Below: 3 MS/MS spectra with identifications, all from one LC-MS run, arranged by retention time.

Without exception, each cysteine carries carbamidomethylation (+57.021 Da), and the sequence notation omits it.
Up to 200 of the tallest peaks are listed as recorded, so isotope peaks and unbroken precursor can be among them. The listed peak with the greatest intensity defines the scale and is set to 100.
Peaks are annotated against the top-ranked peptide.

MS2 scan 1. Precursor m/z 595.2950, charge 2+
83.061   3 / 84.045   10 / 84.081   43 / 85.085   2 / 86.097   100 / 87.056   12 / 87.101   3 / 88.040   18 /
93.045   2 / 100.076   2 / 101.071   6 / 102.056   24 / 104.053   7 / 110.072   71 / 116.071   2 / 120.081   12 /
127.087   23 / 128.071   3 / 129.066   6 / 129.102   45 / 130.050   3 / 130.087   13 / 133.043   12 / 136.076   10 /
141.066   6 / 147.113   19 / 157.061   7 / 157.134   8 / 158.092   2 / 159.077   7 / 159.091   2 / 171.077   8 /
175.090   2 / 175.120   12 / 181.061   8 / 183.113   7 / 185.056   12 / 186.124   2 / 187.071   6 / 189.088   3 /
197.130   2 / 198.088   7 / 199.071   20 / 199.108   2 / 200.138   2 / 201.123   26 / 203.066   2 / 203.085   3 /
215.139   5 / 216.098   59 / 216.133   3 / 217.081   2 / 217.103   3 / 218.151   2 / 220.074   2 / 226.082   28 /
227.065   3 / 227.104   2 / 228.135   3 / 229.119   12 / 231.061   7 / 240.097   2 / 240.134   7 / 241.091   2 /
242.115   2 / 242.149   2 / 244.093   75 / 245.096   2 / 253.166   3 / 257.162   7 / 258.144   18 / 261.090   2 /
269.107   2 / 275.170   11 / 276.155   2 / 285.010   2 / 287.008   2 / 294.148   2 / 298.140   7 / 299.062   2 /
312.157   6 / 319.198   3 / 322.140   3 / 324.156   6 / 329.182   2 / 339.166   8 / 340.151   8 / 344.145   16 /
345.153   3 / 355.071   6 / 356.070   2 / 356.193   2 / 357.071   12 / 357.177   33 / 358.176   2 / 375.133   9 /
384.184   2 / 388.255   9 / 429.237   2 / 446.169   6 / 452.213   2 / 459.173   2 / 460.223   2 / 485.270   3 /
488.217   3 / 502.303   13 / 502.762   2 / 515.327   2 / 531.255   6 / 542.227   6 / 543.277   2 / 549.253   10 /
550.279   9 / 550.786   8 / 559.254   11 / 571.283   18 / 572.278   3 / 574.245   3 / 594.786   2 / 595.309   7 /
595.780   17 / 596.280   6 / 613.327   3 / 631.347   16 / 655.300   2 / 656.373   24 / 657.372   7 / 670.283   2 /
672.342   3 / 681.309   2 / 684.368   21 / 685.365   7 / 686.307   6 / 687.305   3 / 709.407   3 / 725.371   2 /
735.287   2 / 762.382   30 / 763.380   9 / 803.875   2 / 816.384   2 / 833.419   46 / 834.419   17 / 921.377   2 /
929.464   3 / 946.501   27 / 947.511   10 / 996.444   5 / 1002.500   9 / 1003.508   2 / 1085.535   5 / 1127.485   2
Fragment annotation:
immonium E-H2O 84.045
immonium K-NH3 84.081
immonium K-NH3 iso1 85.085
immonium L/I 86.097
a1 87.056
immonium L/I iso1 87.101
immonium Q 101.071
immonium E 102.056
immonium M 104.053
y1-H2O 129.102
y1-NH3 130.087
y1 147.113
internal-AM-CO 175.090
internal-NL-CO 200.138
internal-AM 203.085
a2 216.098
a2 iso1 217.103
b2-H2O 226.082
b2-NH3 227.065
internal-NL 228.135
internal-LQ 242.149
b2 244.093
b2 iso1 245.096
y2-H2O 257.162
y2-NH3 258.144
internal-ME 261.090
y2 275.170
a3 329.182
b3-H2O 339.166
b3-NH3 340.151
internal-NLQ 356.193
b3 357.177
internal-MEN 375.133
y3 388.255
internal-AMEN 446.169
y4-NH3 485.270
internal-MENL 488.217
y4 502.303
b5-NH3 542.227
b5 559.254
y5-H2O 613.327
y5 631.347
b6-H2O 670.283
y6 762.382
y6 iso1 763.380
y7-NH3 816.384
y7 833.419
y7 iso1 834.419
y8 946.501
y8 iso1 947.511
Best candidate: NELAMENLQK (confidence 90%)
Monoisotopic mass: 1188.5809 Da
Precursor error: -4.6 ppm
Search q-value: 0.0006
Protein's organism: Dreissena polymorpha

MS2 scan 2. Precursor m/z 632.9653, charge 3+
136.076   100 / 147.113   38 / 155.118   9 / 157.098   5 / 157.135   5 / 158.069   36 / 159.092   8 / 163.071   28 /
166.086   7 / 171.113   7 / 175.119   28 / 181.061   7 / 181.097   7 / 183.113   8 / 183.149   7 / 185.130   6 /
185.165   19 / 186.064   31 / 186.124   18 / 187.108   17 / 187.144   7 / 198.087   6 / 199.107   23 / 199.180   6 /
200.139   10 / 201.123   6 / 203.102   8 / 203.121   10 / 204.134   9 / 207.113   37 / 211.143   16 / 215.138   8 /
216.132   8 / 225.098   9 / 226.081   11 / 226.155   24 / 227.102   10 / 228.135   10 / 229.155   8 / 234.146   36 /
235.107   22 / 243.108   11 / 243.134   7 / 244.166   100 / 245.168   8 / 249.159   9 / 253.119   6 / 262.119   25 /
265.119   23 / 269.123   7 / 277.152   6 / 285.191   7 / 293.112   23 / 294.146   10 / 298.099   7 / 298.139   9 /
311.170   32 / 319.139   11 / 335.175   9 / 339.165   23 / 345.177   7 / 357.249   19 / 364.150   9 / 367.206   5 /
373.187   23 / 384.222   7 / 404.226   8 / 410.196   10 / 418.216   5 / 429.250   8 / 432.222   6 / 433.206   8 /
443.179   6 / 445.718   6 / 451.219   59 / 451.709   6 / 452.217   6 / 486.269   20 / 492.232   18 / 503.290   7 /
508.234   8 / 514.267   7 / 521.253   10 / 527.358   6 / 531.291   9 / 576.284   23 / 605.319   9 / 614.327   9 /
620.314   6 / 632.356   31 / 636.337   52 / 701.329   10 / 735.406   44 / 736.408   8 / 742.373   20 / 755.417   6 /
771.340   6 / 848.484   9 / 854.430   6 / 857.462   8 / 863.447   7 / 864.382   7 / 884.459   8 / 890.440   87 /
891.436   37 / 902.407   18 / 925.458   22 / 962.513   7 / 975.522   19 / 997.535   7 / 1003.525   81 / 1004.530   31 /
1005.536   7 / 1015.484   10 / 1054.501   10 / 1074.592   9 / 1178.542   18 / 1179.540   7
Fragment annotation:
immonium Y 136.076
y1 147.113
y2-H2O 216.132
b2-H2O 225.098
b2-NH3 226.081
y2 234.146
b2 243.108
b3-NH3 339.165
y3-H2O 345.177
internal-AYE 364.150
b4-NH3 410.196
y7 2+ 451.709
y4 492.232
y5 605.319
b6-H2O 701.329
y6 742.373
y12 2+ 771.340
b7-H2O 864.382
y7 902.407
y8 1015.484
y9 1178.542
y9 iso1 1179.540
Best candidate: QNIAYEYLCHLEESK (confidence 99%)
Monoisotopic mass: 1895.8724 Da
Precursor error: +0.9 ppm
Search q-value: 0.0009
Protein's organism: Dreissena polymorpha

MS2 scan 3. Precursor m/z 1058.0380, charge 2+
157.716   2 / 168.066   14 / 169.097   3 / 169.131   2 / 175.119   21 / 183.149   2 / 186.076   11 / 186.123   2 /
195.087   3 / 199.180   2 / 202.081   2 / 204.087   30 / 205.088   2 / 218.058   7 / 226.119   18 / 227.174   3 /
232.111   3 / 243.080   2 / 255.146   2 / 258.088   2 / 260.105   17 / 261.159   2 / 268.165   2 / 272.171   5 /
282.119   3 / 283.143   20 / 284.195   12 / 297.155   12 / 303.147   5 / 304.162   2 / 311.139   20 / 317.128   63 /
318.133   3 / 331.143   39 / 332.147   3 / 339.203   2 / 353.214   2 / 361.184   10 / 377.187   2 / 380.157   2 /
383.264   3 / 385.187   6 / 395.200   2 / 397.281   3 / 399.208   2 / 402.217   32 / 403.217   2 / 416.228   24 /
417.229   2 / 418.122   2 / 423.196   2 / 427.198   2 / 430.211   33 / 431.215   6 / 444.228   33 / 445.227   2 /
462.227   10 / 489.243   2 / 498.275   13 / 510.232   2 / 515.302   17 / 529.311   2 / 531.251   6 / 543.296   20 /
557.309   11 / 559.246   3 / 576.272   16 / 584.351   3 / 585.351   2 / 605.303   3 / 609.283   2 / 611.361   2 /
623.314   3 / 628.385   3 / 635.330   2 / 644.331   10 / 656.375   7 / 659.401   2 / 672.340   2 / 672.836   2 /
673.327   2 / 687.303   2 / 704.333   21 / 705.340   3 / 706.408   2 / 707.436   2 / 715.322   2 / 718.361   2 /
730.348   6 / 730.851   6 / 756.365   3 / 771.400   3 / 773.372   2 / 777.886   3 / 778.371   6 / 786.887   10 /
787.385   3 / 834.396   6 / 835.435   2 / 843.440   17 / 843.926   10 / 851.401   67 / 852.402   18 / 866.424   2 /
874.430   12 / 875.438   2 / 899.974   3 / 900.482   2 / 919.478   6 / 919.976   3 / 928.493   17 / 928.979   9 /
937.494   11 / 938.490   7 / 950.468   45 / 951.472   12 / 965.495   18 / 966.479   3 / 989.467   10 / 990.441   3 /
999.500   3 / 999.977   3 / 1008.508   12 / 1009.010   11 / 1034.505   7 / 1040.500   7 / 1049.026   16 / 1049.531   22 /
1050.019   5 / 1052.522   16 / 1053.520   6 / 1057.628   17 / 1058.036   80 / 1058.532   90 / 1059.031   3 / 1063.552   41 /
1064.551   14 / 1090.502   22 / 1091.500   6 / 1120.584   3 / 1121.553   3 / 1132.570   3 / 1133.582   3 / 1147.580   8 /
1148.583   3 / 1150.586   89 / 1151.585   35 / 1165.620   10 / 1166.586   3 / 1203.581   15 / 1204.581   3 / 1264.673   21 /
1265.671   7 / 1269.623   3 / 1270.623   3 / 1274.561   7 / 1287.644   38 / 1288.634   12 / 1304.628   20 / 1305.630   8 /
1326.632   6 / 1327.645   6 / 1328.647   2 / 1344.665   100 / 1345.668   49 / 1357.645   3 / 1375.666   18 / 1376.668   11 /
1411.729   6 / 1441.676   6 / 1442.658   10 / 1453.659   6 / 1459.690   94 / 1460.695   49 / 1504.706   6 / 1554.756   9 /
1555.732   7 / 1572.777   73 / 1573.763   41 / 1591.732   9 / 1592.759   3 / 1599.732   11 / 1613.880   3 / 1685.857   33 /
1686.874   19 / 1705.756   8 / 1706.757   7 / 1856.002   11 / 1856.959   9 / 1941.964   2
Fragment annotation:
y1 175.119
internal-GH 195.087
internal-LL-CO 199.180
internal-CG 218.058
internal-LL 227.174
a2 232.111
b2 260.105
internal-GHS 282.119
internal-GLL 284.195
y2 304.162
b3 317.128
b3 iso1 318.133
internal-CGL 331.143
internal-CGL iso1 332.147
y3 361.184
internal-GLLL 397.281
a4 402.217
a4 iso1 403.217
internal-LDGH 423.196
b4 430.211
b4 iso1 431.215
y4-H2O 444.228
y4-H2O iso1 445.227
y4 462.227
internal-VFQN 489.243
a5 515.302
b5 543.296
y5-NH3 559.246
y5 576.272
a6 628.385
y11-H2O 2+ 635.330
y11 2+ 644.331
b6 656.375
y6-NH3 687.303
y6 704.333
y6 iso1 705.340
y13 2+ 730.348
y13 2+ iso1 730.851
b7 771.400
y14-H2O 2+ 777.886
y14-NH3 2+ 778.371
y14 2+ 786.887
y14 2+ iso1 787.385
y15 2+ 843.440
y7 851.401
y7 iso1 852.402
y16 2+ 899.974
y16 2+ iso1 900.482
y17-H2O 2+ 919.478
y17-H2O 2+ iso1 919.976
y17 2+ 928.493
a9 937.494
a9 iso1 938.490
y8 950.468
y8 iso1 951.472
b9 965.495
y18-H2O 2+ 999.500
y18-NH3 2+ 999.977
y18 2+ 1008.508
y18 2+ iso1 1009.010
b10-H2O 1034.505
precursor-H2O 2+ 1049.026
precursor-H2O 2+ iso1 1049.531
b10 1052.522
b10 iso1 1053.520
precursor 2+ 1058.036
precursor 2+ iso1 1058.532
precursor 2+ iso2 1059.031
y9 1063.552
y9 iso1 1064.551
y10-H2O 1132.570
y10-H2O iso1 1133.582
b11-H2O 1147.580
b11-H2O iso1 1148.583
y10 1150.586
y10 iso1 1151.585
b11 1165.620
b12 1264.673
b12 iso1 1265.671
y11-H2O 1269.623
y11-NH3 1270.623
y11 1287.644
y12-H2O 1326.632
y12-H2O iso1 1327.645
y12-H2O iso2 1328.647
y12 1344.665
y12 iso1 1345.668
b13 1411.729
y13-H2O 1441.676
y13-NH3 1442.658
y13 1459.690
y13 iso1 1460.695
y14-H2O 1554.756
y14-NH3 1555.732
y14 1572.777
y15 1685.857
y15 iso1 1686.874
Best candidate: VCGLLLDGHSLVFQNTGER (confidence 99%)
Monoisotopic mass: 2114.0579 Da
Precursor error: +1.7 ppm
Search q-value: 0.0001
Protein's organism: Dreissena polymorpha
Probable second peptide in the scan: FYVNSEATLTDTELDGSPR, 2+, precursor 1058.00. Ions: y2 272.171, b2 311.139, y4 416.228, y5 531.251, y8 874.430, y10 1090.502, y11 1203.581, y12 1304.628, y13 1375.666, y14 1504.706

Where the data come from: The sample analysed here came from Dreissena polymorpha. Digestion protease: trypsin. For these measurements the instrument was Q Exactive HF.